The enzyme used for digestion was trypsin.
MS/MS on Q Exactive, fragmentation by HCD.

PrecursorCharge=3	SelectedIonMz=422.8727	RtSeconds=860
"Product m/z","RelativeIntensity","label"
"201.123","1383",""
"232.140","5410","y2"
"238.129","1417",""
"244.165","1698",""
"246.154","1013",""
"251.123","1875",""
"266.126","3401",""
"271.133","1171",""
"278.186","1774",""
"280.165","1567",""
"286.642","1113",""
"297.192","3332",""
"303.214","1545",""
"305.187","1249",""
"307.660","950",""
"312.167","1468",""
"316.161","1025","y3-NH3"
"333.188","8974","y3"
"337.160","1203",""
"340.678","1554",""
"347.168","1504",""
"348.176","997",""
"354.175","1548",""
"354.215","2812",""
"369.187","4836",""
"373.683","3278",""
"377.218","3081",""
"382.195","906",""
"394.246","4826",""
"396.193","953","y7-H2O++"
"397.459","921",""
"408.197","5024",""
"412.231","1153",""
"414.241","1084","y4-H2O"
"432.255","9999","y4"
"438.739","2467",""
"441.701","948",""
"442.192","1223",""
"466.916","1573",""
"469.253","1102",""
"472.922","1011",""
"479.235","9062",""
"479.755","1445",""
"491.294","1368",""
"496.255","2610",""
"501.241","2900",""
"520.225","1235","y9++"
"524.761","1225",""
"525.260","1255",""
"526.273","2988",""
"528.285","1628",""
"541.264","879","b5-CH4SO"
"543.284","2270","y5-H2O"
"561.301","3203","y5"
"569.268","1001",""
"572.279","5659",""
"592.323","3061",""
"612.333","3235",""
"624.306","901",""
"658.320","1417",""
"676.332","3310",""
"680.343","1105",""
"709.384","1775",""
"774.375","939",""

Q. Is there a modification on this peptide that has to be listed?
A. Yes, specifically oxidation on M5.

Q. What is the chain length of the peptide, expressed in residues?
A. Residues: 11.

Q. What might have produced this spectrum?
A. VKDDM[Oxidation]TEVTGR
Match confidence: very strong
Another precursor seems to contribute: KAPPPPPTSM[Oxidation]PK (3+, m/z 421.90): y2 244.165, b3 297.192, b4 394.246, b5 491.294, y6 676.332